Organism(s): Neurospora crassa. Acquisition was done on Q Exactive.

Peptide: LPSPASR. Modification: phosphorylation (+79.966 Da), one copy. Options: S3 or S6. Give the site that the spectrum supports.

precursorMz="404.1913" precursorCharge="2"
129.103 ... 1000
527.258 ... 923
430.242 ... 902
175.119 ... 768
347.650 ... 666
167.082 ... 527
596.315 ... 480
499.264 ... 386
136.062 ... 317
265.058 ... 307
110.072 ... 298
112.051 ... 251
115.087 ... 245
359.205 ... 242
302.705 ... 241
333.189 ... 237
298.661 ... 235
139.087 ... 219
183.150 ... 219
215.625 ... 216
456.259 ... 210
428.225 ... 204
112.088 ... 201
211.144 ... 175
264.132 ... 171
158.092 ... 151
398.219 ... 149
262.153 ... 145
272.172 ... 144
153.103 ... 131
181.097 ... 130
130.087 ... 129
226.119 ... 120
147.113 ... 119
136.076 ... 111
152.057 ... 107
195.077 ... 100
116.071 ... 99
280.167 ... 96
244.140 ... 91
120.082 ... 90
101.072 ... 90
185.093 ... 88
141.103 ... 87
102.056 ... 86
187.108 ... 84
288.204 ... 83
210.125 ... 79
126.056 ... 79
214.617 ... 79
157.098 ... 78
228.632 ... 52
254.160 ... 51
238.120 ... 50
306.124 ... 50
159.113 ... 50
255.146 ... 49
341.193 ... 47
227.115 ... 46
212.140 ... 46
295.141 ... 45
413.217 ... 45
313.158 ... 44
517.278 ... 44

It sits on S3: LPS(+79.97)PASR. Judged by y4²⁺ at 215.625, y3 at 333.189 and y4 at 430.242, the fit is to S3 and not to S6.

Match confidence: confident, 99%
Fragment assignments:
y4	430.24
y1	175.12
y6²⁺	347.65
y6-H3PO4	596.32
y5-H3PO4	499.26
y3	333.19
y6-H3PO4²⁺	298.66
a2	183.15
y4²⁺	215.63
Imm-R-NH3	112.09
b2	211.14
y1-NH3	158.09
y2	262.15
b3-H3PO4	280.17
y2-H2O	244.14
y4-NH3	413.22